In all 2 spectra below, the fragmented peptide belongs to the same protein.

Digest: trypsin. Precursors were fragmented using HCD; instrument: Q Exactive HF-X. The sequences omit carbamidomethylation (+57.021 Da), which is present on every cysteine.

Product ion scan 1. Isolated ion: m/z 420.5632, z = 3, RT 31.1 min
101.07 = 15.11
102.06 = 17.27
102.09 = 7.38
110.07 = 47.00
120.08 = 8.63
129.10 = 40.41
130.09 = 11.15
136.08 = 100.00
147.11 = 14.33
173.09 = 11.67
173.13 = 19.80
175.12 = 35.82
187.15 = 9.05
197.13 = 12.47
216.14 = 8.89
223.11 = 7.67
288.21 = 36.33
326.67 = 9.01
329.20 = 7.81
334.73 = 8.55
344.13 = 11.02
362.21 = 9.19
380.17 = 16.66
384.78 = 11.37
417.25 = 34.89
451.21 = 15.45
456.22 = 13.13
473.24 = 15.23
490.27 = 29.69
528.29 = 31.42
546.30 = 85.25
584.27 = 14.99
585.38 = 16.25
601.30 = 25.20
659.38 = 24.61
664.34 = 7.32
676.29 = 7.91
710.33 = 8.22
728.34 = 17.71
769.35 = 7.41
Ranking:
1) KSEQQLEELR (99%)
Assignments:
* 175.12 = y1
* 288.21 = y2
* 417.25 = y3
* 546.30 = y4
* 659.38 = y5
* 216.14 = b2
* 173.09 = b3(2+)
* 473.24 = b4
* 601.30 = b5
* 528.29 = y4-H2O
* 456.22 = b4-NH3
* 584.27 = b5-NH3
* 101.07 = Q immonium
* 102.06 = E immonium

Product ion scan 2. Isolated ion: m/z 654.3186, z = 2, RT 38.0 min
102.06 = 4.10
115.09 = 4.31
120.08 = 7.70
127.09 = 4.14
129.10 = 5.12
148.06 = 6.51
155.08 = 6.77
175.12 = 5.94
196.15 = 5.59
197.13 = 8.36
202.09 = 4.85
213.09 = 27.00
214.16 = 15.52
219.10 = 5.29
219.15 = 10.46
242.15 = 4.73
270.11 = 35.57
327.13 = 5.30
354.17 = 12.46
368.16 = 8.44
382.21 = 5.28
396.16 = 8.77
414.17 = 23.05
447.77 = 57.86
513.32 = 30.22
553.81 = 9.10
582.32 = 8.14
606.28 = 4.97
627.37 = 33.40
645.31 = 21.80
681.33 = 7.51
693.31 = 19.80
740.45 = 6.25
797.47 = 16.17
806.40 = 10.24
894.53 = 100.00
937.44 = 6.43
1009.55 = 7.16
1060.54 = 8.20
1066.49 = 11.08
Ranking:
1) QIEMLSSENEK (99%)
Assignments:
* 606.28 = y5
* 693.31 = y6
* 806.40 = y7
* 937.44 = y8
* 1066.49 = y9
* 242.15 = b2
* 129.10 = y1-H2O
* 354.17 = b3-NH3
* 214.16 = a2
* 645.31 = p-H2O(2+)
* 102.06 = E immonium
Looks chimeric with: SGGPDPGINPQLR (2+), giving y1 175.12, b3 202.09, b5 414.17, y4 513.32, y5 627.37, b8 681.33, y6 740.45, y7 797.47, y8 894.53, y9 1009.55

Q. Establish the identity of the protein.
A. Chromosome partition protein Smc (smc, A0A7Z8CXQ5, Carnobacterium divergens).

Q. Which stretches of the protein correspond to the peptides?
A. KSEQQLEELR (710-719), QIEMLSSENEK (791-801).

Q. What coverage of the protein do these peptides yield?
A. A total of 21 of 1192 residues (2%).